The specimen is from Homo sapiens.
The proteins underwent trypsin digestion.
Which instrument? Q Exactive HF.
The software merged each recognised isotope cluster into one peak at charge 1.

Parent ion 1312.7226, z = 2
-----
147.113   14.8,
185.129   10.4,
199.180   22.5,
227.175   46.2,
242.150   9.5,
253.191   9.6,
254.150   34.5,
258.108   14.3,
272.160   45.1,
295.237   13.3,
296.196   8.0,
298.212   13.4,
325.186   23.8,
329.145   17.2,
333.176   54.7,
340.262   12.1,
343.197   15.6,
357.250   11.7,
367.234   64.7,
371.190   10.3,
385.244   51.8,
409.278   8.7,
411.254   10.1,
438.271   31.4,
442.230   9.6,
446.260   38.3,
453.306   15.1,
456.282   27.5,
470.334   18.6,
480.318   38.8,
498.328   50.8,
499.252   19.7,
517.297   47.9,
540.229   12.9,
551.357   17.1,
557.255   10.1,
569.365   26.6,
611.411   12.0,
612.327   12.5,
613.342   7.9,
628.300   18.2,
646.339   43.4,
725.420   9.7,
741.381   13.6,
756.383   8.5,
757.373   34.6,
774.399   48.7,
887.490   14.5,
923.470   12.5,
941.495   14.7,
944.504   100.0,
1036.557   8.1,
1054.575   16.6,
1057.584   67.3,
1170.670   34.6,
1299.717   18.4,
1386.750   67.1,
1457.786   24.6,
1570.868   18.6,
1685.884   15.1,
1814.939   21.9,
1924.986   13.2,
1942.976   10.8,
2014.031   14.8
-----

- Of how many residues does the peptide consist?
  25 amino acid residues.

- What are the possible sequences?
  LLLSALAQEDLASEILGLQEAIGEK
Match confidence: near certain, 99%
Alternatives: none close

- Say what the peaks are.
  147.113 is y1, 333.176 is y3, 446.260 is y4, 517.297 is y5, 646.339 is y6, 774.399 is y7, 887.490 is y8, 944.504 is y9, 1057.584 is y10, 1170.670 is y11, 1299.717 is y12, 1386.750 is y13, 1457.786 is y14, 1570.868 is y15, 1685.884 is y16, 1814.939 is y17, 1942.976 is y18, 2014.031 is y19, 227.175 is b2, 340.262 is b3, 498.328 is b5, 611.411 is b6, 1054.575 is b10, 756.383 is y7-H2O, 757.373 is y7-NH3, 1924.986 is y18-H2O, 409.278 is b4-H2O, 480.318 is b5-H2O, 1036.557 is b10-H2O, 199.180 is a2, 470.334 is a5, 185.129 is AL internal, 242.150 is LQ internal, 254.150 is LSA-H2O internal, 258.108 is QE internal, 272.160 is LSA internal, 329.145 is AQE internal, 343.197 is SALA internal, 371.190 is LQE internal, 385.244 is LLSA internal, 442.230 is LAQE internal